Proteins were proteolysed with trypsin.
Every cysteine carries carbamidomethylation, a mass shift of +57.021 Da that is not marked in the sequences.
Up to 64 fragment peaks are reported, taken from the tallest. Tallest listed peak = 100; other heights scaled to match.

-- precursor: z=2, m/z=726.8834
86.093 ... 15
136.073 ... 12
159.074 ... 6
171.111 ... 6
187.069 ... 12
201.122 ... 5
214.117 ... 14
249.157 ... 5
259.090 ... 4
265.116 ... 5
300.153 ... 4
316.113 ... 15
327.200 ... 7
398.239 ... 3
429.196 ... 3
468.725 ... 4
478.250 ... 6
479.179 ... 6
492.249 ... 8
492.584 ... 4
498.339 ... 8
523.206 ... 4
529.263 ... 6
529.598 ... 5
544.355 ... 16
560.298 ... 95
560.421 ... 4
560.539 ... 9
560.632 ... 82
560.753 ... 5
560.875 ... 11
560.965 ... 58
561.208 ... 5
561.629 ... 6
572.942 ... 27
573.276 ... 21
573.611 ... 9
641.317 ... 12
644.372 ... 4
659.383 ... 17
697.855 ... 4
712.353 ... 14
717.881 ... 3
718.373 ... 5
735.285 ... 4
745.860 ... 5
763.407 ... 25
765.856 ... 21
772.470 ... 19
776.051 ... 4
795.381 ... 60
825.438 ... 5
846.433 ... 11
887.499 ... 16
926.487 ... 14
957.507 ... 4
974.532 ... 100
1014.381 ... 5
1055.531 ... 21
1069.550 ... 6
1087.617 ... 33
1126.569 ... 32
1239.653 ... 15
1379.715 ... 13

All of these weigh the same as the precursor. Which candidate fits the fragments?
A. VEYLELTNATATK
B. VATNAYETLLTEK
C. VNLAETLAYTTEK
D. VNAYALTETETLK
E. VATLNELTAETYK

Choice C (VNLAETLAYTTEK).

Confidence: very strong
Interpreted peaks: 136.073: imm Y; 214.117: b2; 327.200: b3; 398.239: b4; 478.250: y4; 641.317: y5; 712.353: y6; 717.881: parent-H2O^2+; 718.373: parent-NH3^2+; 825.438: y7; 926.487: y8; 957.507: b9-H2O; 1055.531: y9; 1126.569: y10; 1239.653: y11